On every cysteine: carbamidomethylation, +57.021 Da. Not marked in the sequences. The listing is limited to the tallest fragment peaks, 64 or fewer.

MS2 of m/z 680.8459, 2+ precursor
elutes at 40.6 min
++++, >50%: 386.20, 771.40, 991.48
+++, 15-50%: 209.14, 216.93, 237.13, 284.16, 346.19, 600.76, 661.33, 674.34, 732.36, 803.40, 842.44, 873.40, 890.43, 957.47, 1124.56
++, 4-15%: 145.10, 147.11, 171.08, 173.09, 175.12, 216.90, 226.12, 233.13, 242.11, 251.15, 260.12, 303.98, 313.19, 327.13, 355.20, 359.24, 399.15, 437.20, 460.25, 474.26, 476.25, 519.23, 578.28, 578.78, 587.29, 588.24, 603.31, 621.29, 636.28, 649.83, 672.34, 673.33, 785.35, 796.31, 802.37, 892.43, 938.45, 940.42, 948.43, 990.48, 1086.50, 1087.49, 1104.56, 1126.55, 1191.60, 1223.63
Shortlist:
  HVSVNFVQDTSK | 90%
Mods: none; Chemical formula: C59H93N17O20; Precursor error: -0.8 ppm; Share of listed intensity explained: 16%; Backbone bonds with an ion: 5 of 11; Organism: Bos taurus; Neutral mass: 1359.677 Da; Order not shown by the fragments: S3-V4, N5-V7, Q8-S11
What each peak is:
- y_1, 147.11
- y_5, 578.28
- y_8, 938.45
- y_10, 1124.56
- y_11, 1223.63
- b_2, 237.13
- y_11-H2O(2+), 603.31
- a_2, 209.14
- precursor-NH3(2+), 672.34

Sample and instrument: The sample was prepared from Bos taurus. Experimental condition: material: hypothalamic arcuate nucleus. Peptides were produced with trypsin as the protease. Instrument: Q Exactive HF, HCD.